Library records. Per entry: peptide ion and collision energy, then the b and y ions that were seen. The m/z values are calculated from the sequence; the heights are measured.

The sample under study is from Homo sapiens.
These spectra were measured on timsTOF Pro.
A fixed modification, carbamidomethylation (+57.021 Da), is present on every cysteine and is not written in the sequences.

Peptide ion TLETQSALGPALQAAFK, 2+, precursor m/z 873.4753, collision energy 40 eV
445.229	88	b4
564.314	50	y5
660.320	63	b6
677.398	66	y6
731.357	47	b7
844.441	62	b8
845.488	58	y8
901.463	73	b9
902.509	83	y9
1015.594	50	y10
1086.631	9	y11
1173.663	100	y12
1182.636	63	b12

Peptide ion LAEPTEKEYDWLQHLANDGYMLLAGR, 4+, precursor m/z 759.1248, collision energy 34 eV
303.178	52	y3
314.171	47	b3
416.262	60	y4
529.346	100	y5
641.314	54	b6
660.386	66	y6
823.449	46	y7
880.471	33	y8
927.457	47	b15²⁺
929.475	46	y16²⁺
1068.520	72	y18²⁺
1106.021	20	b19²⁺
1176.542	7	b10
1187.553	57	b20²⁺
1197.089	50	y20²⁺
1253.073	79	b21²⁺
1261.610	7	y21²⁺
1603.764	39	b13

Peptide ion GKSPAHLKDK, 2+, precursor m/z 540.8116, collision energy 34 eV
370.208	78	b4
503.319	55	y4
711.415	53	y6
808.468	100	y7
934.510	66	b9

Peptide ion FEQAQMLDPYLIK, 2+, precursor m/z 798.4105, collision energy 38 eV
405.177	45	b3
476.214	28	b4
536.344	34	y4
604.273	42	b5
633.397	100	y5
735.313	46	b6
748.424	58	y6
848.397	36	b7
861.508	38	y7
963.424	31	b8
992.549	32	y8
1120.607	57	y9
1191.644	32	y10
1319.703	31	y11
1336.624	43	b11

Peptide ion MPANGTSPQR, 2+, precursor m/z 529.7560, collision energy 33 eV
303.178	100	y2
487.262	73	y4
572.250	74	b6
645.331	41	y6
756.334	21	b8
830.411	54	y8
927.464	53	y9

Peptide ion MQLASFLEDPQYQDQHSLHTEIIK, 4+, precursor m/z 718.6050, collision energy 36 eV
373.281	55	y3
444.228	64	b4
470.777	100	y8²⁺
531.260	41	b5
678.328	37	b6
740.430	43	y6
791.412	43	b7
806.410	87	y13²⁺
870.439	48	y14²⁺
918.966	72	y15²⁺
920.455	14	b8
976.479	81	y16²⁺
1041.000	96	y17²⁺
1205.664	53	y10